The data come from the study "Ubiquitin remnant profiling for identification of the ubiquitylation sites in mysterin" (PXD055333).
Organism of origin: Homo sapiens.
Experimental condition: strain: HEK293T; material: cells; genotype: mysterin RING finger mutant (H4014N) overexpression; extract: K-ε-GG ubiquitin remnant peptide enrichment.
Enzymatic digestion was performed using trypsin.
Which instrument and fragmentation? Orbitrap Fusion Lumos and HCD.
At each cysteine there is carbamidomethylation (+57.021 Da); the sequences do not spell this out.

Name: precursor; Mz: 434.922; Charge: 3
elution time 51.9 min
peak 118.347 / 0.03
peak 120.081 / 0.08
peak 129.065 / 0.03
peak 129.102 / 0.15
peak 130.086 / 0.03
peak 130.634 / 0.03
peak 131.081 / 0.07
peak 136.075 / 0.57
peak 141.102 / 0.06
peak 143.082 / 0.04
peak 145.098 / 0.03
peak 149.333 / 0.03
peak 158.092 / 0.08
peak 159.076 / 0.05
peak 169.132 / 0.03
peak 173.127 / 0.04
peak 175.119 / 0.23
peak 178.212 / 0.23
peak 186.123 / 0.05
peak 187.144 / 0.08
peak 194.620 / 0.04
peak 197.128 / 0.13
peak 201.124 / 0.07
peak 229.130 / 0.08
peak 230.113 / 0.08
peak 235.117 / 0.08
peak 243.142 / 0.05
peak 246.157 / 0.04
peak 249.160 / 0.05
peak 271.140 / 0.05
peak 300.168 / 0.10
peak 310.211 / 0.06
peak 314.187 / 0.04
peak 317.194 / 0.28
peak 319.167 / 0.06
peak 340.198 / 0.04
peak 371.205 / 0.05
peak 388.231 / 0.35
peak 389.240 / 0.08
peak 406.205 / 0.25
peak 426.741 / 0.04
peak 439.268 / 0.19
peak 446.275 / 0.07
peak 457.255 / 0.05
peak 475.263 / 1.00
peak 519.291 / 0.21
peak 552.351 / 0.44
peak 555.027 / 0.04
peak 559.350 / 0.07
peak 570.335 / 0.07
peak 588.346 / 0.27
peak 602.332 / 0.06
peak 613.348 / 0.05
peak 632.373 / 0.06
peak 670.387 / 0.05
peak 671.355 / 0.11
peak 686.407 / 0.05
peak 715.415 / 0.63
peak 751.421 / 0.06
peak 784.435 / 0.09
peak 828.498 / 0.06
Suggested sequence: K[+114.0429]PVIYLSAAAR, secure
Modified residues: a diglycine remnant of ubiquitin on K1
Molecular formula: C59H99N17O16
Explained intensity: 68%
Measured neutral mass: 1301.744 Da
Matched peaks: 475.263 (y5) | 715.415 (b5) | 136.075 (Imm-Y) | 552.351 (b4) | 388.231 (y4) | 317.194 (y3) | 588.346 (y6) | 175.119 (y1) | 439.268 (b3) | 197.128 (internal PV) | 300.168 (y3-NH3) | 158.092 (y1-NH3) | 229.130 (y2-NH3) | 230.113 (internal SAA) | 131.081 (internal SA-CO) | 570.335 (y6-H2O) | 201.124 (internal LS) | 310.211 (internal PVI) | 828.498 (b6) | 457.255 (y5-H2O) | 159.076 (internal SA) | 371.205 (y4-NH3) | 340.198 (b2) | 246.157 (y2) | 173.127 (internal LS-CO) | 194.620 (y4 2+) | 143.082 (internal AA) | 169.132 (internal PV-CO)